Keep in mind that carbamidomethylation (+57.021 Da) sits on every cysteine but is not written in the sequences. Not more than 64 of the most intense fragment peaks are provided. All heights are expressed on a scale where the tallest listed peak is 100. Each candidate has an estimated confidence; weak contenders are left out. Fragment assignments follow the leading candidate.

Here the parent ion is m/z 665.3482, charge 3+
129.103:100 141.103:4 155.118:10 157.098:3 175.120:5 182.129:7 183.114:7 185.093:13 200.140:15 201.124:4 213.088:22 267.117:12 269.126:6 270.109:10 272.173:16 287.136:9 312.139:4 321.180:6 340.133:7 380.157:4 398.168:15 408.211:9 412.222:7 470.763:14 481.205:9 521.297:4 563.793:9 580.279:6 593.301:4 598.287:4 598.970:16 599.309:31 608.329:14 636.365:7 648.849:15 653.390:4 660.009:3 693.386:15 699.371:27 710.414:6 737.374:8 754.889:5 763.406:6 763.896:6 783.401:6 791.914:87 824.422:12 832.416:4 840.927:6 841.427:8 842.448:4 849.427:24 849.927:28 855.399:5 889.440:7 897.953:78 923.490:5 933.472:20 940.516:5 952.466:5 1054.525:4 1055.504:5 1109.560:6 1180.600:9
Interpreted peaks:
175.120  y1
182.129  b2-H2O
183.114  b2-NH3
185.093  int. PD-CO
200.140  b2
201.124  int. TV
213.088  int. PD
269.126  int. GQT-H2O
270.109  int. PDG
272.173  y2
287.136  int. GQT
398.168  int. PDGQ
412.222  b4
470.763  y8 2+
563.793  y10 2+
580.279  b6-NH3
598.287  int. PDGQTV
598.970  y17 3+
599.309  y11 2+
636.365  y5-NH3
648.849  y12 2+
653.390  y5
693.386  y6-NH3
699.371  y13 2+
710.414  y6
754.889  y14-NH3 2+
763.406  y14 2+
783.401  y15-NH3 2+
791.914  y15 2+
824.422  y7-NH3
849.427  y16 2+
849.927  y16 2+ 13C
889.440  y17-NH3 2+
897.953  y17 2+
923.490  y8-NH3
933.472  y18 2+
940.516  y8
1054.525  b11
1109.560  y10-NH3
1180.600  y11-NH3
Peptide call: KAPDGQTVAGEVMGPQRPR - 99%
Modifications: none | Elemental formula: C83H140N28O27S | Monoisotopic mass: 1993.0163 Da | Error: +3.2 ppm | Protein's organism: Homo sapiens | Observed mass: 1993.023 Da | Stretches of unproven order: G10-E11, V12-M13, P15-R17

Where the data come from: Source species: Homo sapiens. Peptide fragmentation: HCD.